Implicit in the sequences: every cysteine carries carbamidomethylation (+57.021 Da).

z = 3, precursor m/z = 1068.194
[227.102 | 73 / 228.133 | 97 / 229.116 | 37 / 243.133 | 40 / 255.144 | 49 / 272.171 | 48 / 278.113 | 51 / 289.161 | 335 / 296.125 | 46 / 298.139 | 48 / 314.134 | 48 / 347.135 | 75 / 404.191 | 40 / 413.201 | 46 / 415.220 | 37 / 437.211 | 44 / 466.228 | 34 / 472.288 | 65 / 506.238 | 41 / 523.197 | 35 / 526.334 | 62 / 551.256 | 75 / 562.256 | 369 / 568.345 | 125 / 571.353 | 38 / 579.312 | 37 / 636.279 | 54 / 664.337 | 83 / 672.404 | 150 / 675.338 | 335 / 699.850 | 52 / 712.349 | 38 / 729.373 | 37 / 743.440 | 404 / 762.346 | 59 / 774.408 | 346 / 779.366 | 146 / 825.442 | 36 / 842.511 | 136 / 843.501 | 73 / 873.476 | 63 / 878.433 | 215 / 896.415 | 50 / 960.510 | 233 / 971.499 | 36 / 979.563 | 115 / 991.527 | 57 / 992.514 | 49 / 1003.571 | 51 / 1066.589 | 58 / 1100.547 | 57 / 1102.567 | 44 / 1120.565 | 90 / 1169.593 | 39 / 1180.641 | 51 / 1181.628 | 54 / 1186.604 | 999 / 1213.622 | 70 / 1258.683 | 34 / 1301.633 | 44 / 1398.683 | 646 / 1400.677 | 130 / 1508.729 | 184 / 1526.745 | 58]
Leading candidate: SVLDSLNLEEIYNSVQPDPESVVLGTDGGR
Confidence: firm
Formula: C137H220N36O52
Explained intensity: 61%
Bond coverage: 17 of 29
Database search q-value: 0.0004
Protein: SEC23-interacting protein (Sec23ip, Q6NZC7)
Position in protein: 285-314
Protein's organism: Mus musculus
Order not shown by the fragments: S1-V2, L3-D4, S5-N7, L8-E9, Y12-V15, P19-E20, G25-T26, G28-R30
Fragment ions: y3 = 289.161, y4 = 404.191, y6 = 562.256, y7 = 675.338, y8 = 774.408, y9 = 873.476, y10 = 960.510, y12 = 1186.604, y13 = 1301.633, y14 = 1398.683, y14++ = 699.850, y15 = 1526.745, y28++ = 1508.729, b4 = 415.220, b7 = 729.373, b9 = 971.499, b10 = 1100.547, b11 = 1213.622, y12-NH3 = 1169.593, b7-NH3 = 712.349, b8-NH3 = 825.442, internal PE = 227.102, internal LN = 228.133, internal LD = 229.116, internal LE = 243.133, internal YN = 278.113, internal PES-H2O = 296.125, internal PES = 314.134, internal PESV = 413.201

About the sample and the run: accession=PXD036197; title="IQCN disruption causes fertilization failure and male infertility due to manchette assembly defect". Source species: Mus musculus. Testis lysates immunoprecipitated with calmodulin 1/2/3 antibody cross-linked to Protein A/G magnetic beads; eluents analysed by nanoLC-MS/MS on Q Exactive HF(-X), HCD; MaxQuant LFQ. The sample: strain: C57BL/6J; material: testis; time: 8 weeks of age; extract: calmodulin immunoprecipitation eluate. Proteolysis: trypsin. Measurements were performed with Q Exactive HF as the instrument. The peak lists were processed by MaxQuant, which moves fragments of known charge to their 1+ m/z.